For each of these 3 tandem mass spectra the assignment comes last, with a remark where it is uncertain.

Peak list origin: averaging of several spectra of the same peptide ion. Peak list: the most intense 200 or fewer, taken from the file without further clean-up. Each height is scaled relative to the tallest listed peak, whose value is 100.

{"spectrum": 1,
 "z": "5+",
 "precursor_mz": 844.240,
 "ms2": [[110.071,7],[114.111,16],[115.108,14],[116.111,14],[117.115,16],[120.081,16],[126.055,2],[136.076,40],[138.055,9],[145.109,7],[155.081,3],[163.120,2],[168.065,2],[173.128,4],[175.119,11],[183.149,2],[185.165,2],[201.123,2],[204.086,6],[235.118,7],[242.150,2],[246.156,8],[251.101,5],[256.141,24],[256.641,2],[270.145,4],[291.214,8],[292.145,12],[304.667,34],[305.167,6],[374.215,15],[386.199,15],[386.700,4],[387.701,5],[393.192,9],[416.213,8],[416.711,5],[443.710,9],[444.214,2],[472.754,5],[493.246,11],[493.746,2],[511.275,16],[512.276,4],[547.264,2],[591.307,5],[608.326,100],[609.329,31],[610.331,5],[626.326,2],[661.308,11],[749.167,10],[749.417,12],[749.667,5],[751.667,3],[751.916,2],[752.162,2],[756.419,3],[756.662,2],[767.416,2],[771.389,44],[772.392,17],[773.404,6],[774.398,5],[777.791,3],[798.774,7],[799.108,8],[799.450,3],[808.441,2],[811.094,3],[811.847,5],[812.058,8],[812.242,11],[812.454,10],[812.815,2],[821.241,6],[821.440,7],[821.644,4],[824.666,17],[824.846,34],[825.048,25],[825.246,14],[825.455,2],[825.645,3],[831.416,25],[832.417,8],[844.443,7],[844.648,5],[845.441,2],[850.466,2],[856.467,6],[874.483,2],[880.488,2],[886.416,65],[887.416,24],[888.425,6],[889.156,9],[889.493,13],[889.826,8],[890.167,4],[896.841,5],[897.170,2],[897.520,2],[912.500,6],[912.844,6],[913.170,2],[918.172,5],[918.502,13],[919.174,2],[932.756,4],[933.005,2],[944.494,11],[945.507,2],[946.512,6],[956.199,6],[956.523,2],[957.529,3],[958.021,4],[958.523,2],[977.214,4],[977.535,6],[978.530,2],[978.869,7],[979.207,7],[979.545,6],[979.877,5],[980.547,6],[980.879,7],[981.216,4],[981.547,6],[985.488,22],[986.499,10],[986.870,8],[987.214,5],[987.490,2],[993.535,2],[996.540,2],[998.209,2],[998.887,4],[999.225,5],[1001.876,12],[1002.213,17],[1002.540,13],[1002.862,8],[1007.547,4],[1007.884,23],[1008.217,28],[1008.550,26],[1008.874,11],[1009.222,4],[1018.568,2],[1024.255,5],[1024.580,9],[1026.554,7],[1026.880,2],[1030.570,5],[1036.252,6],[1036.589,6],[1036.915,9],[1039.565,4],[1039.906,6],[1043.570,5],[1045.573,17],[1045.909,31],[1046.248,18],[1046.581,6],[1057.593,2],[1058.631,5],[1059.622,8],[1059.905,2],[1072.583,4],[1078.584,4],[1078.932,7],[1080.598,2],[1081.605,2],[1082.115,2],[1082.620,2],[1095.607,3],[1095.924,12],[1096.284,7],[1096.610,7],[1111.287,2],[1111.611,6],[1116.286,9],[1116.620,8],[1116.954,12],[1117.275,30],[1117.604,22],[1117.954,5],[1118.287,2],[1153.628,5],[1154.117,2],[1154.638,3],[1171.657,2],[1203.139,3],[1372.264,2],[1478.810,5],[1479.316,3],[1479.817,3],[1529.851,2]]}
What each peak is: 175.119 -> y1 +R | 246.156 -> y2 +A | 374.215 -> y3 +Q | 511.275 -> y4 +H | 256.141 -> y4 2+ | 608.326 -> y5 +P | 304.667 -> y5 2+ | 771.389 -> y6 +Y | 386.199 -> y6 2+ | 886.416 -> y7 +D | 443.710 -> y7 2+ | 985.488 -> y8 +V | 493.246 -> y8 2+ | 292.145 -> b1 +(itraq4)-M(ox) | 393.192 -> b2 +T | 547.264 -> b4 +PG | 661.308 -> b5 +N | 774.398 -> b6 +L | 831.416 -> b7 +G | 944.494 -> b8 +I | 1043.570 -> b9 +V | 798.774 -> b21 3+ | 889.156 -> b24 3+ +ATV | 918.172 -> b25 3+ +S | 767.416 -> b7-CH4SO | 155.081 -> internal-PG | 173.128 -> internal-TV-CO | 201.123 -> internal-TV | 235.118 -> internal-PH | 110.071 -> imm H | 120.081 -> imm F | 136.076 -> imm Y | 145.109 -> intact tag | 114.111 -> reporter | 115.108 -> reporter | 116.111 -> reporter | 117.115 -> reporter | 256.641 -> y4 2+ iso1 | 305.167 -> y5 2+ iso1 | 386.700 -> y6 2+ iso1 | 444.214 -> y7 2+ iso1 | 493.746 -> y8 2+ iso1 | 512.276 -> y4 iso1 | 609.329 -> y5 iso1 | 610.331 -> y5 iso2 | 772.392 -> y6 iso1 | 773.404 -> y6 iso2 | 799.108 -> b21 3+ iso1 | 799.450 -> b21 3+ iso2 | 832.417 -> b7 iso1 | 887.416 -> y7 iso1 | 888.425 -> y7 iso2 | 889.493 -> b24 3+ iso1 | 889.826 -> b24 3+ iso2 | 890.167 -> b24 3+ iso3 | 918.502 -> b25 3+ iso1 | 945.507 -> b8 iso1 | 986.499 -> y8 iso1 | 987.490 -> y8 iso2
Top candidate: (itraq4)-M(ox)TPGNLGIVFGPTLLRPRPTDATVSLSS(ph)LVDYPHQAR [25%] or (itraq4)-M(ox)TPGNLGIVFGPTLLRPRPTDATVSLS(ph)SLVDYPHQAR [25%] or (itraq4)-M(ox)TPGNLGIVFGPTLLRPRPTDATVS(ph)LSSLVDYPHQAR [20%] or (itraq4)-M(ox)TPGNLGIVFGPTLLRPRPT(ph)DATVSLSSLVDYPHQAR [10%]

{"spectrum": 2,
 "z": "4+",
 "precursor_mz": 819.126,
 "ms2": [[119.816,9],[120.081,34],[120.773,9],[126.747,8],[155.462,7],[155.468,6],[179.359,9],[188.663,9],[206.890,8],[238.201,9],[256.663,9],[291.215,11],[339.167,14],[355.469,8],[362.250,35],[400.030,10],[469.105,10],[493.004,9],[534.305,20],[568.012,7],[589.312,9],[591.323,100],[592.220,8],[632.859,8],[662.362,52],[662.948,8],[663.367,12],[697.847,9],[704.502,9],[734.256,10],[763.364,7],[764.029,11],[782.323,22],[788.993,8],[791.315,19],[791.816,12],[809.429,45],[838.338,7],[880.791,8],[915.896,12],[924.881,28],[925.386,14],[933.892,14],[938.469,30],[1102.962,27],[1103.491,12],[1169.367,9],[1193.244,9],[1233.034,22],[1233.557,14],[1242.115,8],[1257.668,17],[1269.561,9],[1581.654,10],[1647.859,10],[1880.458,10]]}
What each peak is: 291.215 -> y1 +K(itraq4) | 362.250 -> y2 +A | 534.305 -> y4 +GD | 591.323 -> y5 +G | 662.362 -> y6 +A | 809.429 -> y7 +F | 938.469 -> y8 +E | 1581.654 -> b12 | 791.315 -> b12 2+ | 933.892 -> b15 2+ +PST | 1233.034 -> b21 2+ | 924.881 -> b15-H2O 2+ | 1102.962 -> b19-H2O 2+ | 120.081 -> imm F | 663.367 -> y6 iso1 | 791.816 -> b12 2+ iso1 | 925.386 -> b15-H2O 2+ iso1
Top candidate: (itraq4)-SNSFSDEREFS(ph)APSTPTGTLEFAGGDAK(itraq4) [30%] or (itraq4)-S(ph)NSFSDEREFSAPSTPTGTLEFAGGDAK(itraq4) [20%] or (itraq4)-SNS(ph)FSDEREFSAPSTPTGTLEFAGGDAK(itraq4) [15%] or (itraq4)-SNSFS(ph)DEREFSAPSTPTGTLEFAGGDAK(itraq4) [15%]

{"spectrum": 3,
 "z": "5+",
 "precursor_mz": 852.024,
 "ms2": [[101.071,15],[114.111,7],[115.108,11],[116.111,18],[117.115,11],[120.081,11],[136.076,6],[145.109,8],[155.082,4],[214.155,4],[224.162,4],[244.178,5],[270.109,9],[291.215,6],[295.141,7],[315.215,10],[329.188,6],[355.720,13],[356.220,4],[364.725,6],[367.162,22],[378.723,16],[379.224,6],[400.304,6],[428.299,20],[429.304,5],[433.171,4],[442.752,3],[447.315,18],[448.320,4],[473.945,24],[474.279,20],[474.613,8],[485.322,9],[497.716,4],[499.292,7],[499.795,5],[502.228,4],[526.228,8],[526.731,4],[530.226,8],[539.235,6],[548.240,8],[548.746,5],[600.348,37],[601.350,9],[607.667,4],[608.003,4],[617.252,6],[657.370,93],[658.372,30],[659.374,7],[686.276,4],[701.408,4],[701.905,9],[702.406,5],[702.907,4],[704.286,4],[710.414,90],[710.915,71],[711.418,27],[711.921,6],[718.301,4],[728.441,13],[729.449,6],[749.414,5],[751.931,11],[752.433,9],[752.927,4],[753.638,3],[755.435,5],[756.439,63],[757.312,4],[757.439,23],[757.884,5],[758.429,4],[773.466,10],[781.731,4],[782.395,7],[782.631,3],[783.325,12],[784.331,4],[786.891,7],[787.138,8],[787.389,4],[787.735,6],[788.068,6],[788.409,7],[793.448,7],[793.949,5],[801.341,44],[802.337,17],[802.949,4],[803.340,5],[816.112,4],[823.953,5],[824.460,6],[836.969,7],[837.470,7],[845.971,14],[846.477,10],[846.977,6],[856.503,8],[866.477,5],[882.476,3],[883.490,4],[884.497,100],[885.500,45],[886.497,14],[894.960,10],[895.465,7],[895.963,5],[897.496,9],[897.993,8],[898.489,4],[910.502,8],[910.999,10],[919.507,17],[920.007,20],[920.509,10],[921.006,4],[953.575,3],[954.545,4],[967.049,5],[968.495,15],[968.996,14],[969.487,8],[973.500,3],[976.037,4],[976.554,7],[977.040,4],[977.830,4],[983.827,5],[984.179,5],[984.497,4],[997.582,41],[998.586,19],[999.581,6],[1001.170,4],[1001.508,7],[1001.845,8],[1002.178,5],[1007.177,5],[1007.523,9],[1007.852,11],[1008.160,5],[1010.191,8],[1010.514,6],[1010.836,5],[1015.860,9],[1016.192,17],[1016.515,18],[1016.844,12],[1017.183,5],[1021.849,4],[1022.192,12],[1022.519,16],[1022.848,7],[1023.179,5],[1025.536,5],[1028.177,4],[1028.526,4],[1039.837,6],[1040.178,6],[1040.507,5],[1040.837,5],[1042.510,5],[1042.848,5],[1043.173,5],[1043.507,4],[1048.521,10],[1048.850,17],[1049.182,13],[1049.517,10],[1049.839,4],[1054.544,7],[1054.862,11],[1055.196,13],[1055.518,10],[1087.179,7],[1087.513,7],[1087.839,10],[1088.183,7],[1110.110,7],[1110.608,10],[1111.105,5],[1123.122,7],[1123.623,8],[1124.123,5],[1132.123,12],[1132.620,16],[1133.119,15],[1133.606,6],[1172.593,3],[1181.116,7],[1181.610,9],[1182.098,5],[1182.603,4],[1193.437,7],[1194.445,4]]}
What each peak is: 291.215 -> y1 +K(itraq4) | 447.315 -> y2 +R | 224.162 -> y2 2+ | 710.414 -> y11 2+ | 473.945 -> y11 3+ | 894.960 -> y14 2+ +STT(ph) | 968.495 -> y15 2+ +F | 1181.116 -> y20 2+ | 787.735 -> y20 3+ | 1087.179 -> y28 3+ | 244.178 -> b1 +(itraq4)-V | 315.215 -> b2 +A | 428.299 -> b3 +L | 485.322 -> b4 +G | 600.348 -> b5 +D | 657.370 -> b6 +G | 756.439 -> b7 +V | 884.497 -> b8 +Q | 997.582 -> b9 +L | 429.304 -> y2-H2O | 701.408 -> y11-H2O 2+ | 701.905 -> y11-NH3 2+ | 751.931 -> y12-H3PO4 2+ | 845.971 -> y14-H3PO4 2+ | 919.507 -> y15-H3PO4 2+ | 1132.123 -> y20-H3PO4 2+ | 1172.593 -> y20-NH3 2+ | 400.304 -> a3 | 728.441 -> a7 | 856.503 -> a8 | 155.082 -> internal-PG | 270.109 -> internal-PGD | 329.188 -> internal-GGTL | 367.162 -> internal-PPGD | 433.171 -> internal-PGDY | 530.226 -> internal-PPGDY | 617.252 -> internal-PPGDYS | 101.071 -> imm Q | 120.081 -> imm F | 136.076 -> imm Y | 145.109 -> intact tag | 114.111 -> reporter | 115.108 -> reporter | 116.111 -> reporter | 117.115 -> reporter | 448.320 -> y2 iso1 | 474.279 -> y11 3+ iso1 | 474.613 -> y11 3+ iso2 | 601.350 -> b5 iso1 | 658.372 -> b6 iso1 | 659.374 -> b6 iso2 | 702.406 -> y11-NH3 2+ iso1 | 702.907 -> y11-NH3 2+ iso2 | 710.915 -> y11 2+ iso1 | 711.418 -> y11 2+ iso2 | 711.921 -> y11 2+ iso3 | 729.449 -> a7 iso1 | 752.433 -> y12-H3PO4 2+ iso1 | 752.927 -> y12-H3PO4 2+ iso2 | 757.439 -> b7 iso1 | 788.068 -> y20 3+ iso1 | 788.409 -> y20 3+ iso2 | 846.477 -> y14-H3PO4 2+ iso1 | 846.977 -> y14-H3PO4 2+ iso2 | 885.500 -> b8 iso1 | 886.497 -> b8 iso2 | 895.465 -> y14 2+ iso1 | 895.963 -> y14 2+ iso2 | 920.007 -> y15-H3PO4 2+ iso1 | 920.509 -> y15-H3PO4 2+ iso2 | 921.006 -> y15-H3PO4 2+ iso3 | 968.996 -> y15 2+ iso1 | 969.487 -> y15 2+ iso2 | 998.586 -> b9 iso1 | 999.581 -> b9 iso2 | 1087.513 -> y28 3+ iso1 | 1087.839 -> y28 3+ iso2 | 1088.183 -> y28 3+ iso3 | 1132.620 -> y20-H3PO4 2+ iso1 | 1133.119 -> y20-H3PO4 2+ iso2 | 1133.606 -> y20-H3PO4 2+ iso3 | 1181.610 -> y20 2+ iso1 | 1182.098 -> y20 2+ iso2 | 1182.603 -> y20 2+ iso3
Top candidate: (itraq4)-VALGDGVQLPPGDYSTT(ph)PGGTLFSTT(ph)PGGTRIIYDRK(itraq4) [50%] or (itraq4)-VALGDGVQLPPGDYS(ph)TTPGGTLFSTT(ph)PGGTRIIYDRK(itraq4) [20%] or (itraq4)-VALGDGVQLPPGDYST(ph)TPGGTLFSTT(ph)PGGTRIIYDRK(itraq4) [5%] or (itraq4)-VALGDGVQLPPGDY(ph)STTPGGTLFSTT(ph)PGGTRIIYDRK(itraq4) [5%]

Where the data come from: Source species: Mus musculus. Note that fragmentation was by HCD.